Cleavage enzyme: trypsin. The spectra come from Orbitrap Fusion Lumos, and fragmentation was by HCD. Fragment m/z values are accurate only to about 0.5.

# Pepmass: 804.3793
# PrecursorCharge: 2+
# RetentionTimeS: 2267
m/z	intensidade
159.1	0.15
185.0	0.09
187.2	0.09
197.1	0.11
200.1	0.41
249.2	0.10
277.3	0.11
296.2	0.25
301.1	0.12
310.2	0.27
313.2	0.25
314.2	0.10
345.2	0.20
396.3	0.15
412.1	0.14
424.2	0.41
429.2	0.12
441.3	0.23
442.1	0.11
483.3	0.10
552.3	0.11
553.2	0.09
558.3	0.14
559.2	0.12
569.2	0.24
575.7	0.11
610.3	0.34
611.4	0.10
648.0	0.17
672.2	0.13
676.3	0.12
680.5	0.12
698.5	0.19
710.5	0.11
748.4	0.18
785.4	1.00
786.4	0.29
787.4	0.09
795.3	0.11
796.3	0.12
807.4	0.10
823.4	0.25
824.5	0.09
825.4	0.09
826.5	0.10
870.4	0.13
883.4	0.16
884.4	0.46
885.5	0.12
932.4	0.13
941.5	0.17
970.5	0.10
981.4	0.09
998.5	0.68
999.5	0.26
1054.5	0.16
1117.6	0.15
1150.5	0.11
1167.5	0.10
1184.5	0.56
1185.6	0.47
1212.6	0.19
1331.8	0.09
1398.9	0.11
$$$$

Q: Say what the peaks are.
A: {"310.2": "y2", "441.3": "y3", "569.2": "y4", "698.5": "y5", "785.4": "y6", "884.4": "y7", "998.5": "y8", "1184.5": "y9", "296.2": "b3", "424.2": "b4", "610.3": "b5", "823.4": "b7", "1167.5": "b10", "981.4": "y8-NH3", "1150.5": "b10-NH3", "197.1": "a2", "396.3": "a4", "795.3": "prec-H2O++", "159.1": "Imm-W", "611.4": "b5 M+1", "786.4": "y6 M+1", "824.5": "b7 M+1", "885.5": "y7 M+1", "999.5": "y8 M+1", "1185.6": "y9 M+1"}

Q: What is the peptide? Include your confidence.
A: (-17.03)-QIAQWNVSEQMYK (confident)

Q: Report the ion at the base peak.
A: mz=785.4; ion=y6; description=the last 6 residues (SEQMYK), charge 1+

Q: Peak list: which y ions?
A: y2, y3, y4, y5, y6, y7, y8 and y9.

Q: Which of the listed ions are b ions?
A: b3, b4, b5, b7 and b10.

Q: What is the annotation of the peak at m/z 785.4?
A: The ion at m/z 785.4 is y6, corresponding to the last 6 residues (SEQMYK), charge 1+.